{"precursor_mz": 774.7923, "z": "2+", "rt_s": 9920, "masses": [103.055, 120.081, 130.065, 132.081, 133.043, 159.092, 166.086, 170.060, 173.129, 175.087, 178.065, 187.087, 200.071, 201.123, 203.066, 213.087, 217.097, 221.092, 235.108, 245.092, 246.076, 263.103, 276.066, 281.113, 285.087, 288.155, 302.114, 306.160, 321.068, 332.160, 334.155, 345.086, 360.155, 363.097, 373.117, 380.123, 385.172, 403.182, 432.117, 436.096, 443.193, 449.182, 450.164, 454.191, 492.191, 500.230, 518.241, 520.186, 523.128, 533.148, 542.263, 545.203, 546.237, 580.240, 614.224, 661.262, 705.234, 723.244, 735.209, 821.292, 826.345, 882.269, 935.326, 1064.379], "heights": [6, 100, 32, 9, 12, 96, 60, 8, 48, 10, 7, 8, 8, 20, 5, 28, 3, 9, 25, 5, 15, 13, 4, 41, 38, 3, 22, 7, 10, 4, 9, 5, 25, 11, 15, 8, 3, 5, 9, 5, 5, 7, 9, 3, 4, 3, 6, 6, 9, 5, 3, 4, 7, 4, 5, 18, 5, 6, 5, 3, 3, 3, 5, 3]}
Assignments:
* 120.081 = immonium F
* 133.043 = immonium C(cam)
* 159.092 = immonium W
* 166.086 = y1
* 173.129 = a2
* 201.123 = b2
* 203.066 = int(SD)
* 213.087 = int(PD)
* 263.103 = y2-H2O
* 276.066 = int(DC[Carbamidomethyl])
* 281.113 = y2
* 288.155 = b3
* 302.114 = int(WD)
* 306.160 = int(FW-CO)
* 321.068 = int(C[Carbamidomethyl]C[Carbamidomethyl])
* 334.155 = int(FW)
* 345.086 = int(SDC[Carbamidomethyl]-H2O)
* 360.155 = int(PDF)
* 363.097 = int(SDC[Carbamidomethyl])
* 373.117 = int(C[Carbamidomethyl]PD)
* 385.172 = b4-H2O
* 403.182 = b4
* 436.096 = int(DC[Carbamidomethyl]C[Carbamidomethyl])
* 449.182 = y3-H2O
* 520.186 = int(C[Carbamidomethyl]PDF)
* 523.128 = int(SDC[Carbamidomethyl]C[Carbamidomethyl])
* 533.148 = int(DC[Carbamidomethyl]C[Carbamidomethyl]P)
* 545.203 = b5-H2O
* 546.237 = int(PDFW)
* 661.262 = int(PDFWD)
* 705.234 = b6-H2O
* 723.244 = b6
* 826.345 = y6
* 935.326 = b8
* 1064.379 = b9-H2O
Putative peptide: TVSDC[Carbamidomethyl]C[Carbamidomethyl]PDFWDF
Confidence: high, 99%
Mass error: +0.2 ppm
Matched intensity: 71%
Cleavages seen: 7 of 11
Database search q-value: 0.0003
Source protein: Tubulointerstitial nephritis antigen-like (TINAGL1, Q9GZM7)
Species: Homo sapiens
Order not fixed by the main ion series: T1-V2, P7-D8, F9-W10

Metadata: Sample: Homo sapiens. Brain microvessel protein solubilised with sodium deoxycholate, FASP digestion with Lys-C and trypsin, C18 desalting; 180 min reversed-phase gradient on UltiMate 3000 nanoLC coupled to Q Exactive HF, positive mode data-dependent acquisition. Conditions of this sample: material: brain microvessels; extract: tryptic peptides (FASP). Enzymatic digestion was performed using trypsin. These are HCD spectra acquired on Q Exactive HF.